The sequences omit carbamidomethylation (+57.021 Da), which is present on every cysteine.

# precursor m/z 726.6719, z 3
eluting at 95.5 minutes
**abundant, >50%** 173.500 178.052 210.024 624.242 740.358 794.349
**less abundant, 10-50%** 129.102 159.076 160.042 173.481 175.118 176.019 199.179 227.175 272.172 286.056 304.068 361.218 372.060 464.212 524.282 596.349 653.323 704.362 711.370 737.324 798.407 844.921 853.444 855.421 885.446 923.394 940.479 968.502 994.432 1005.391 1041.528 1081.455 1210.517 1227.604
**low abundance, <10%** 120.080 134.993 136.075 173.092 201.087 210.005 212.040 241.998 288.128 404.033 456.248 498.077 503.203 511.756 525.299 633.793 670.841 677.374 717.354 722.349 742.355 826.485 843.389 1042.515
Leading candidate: GSPNEKELIESAEGICSSDR (99%)
PTMs: only the fixed ones
Elemental formula: C87H144N26O37S
Matched intensity: 29%
Protein match: E3 ubiquitin-protein ligase RNF213 (Rnf213, E9Q555)
Location: 2864-2883
Taxon: Mus musculus
Stretches of unproven order: G1-L8, S17-D19
Fragment ions: y7 794.349; y5 624.242; y8 923.394; y1 175.118; y6 737.324; y4 464.212; y10 1081.455; b9 968.502; b8 855.421; y9 994.432; internal PNEKEL 711.370; y11 1210.517
Probable second peptide in the scan: ILNDLSSDAPGVPR, charge 2, m/z 727.39; its peaks: b2 227.175; y2 272.172; b4 456.248; y6 596.349; y8 798.407; y9 885.446; y12 1227.604

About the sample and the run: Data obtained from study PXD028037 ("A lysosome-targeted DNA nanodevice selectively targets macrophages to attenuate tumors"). In terms of species, the sample is from Mus musculus. Proteolytic enzyme: trypsin. Fragmentation: HCD; instrument: Orbitrap Fusion Lumos.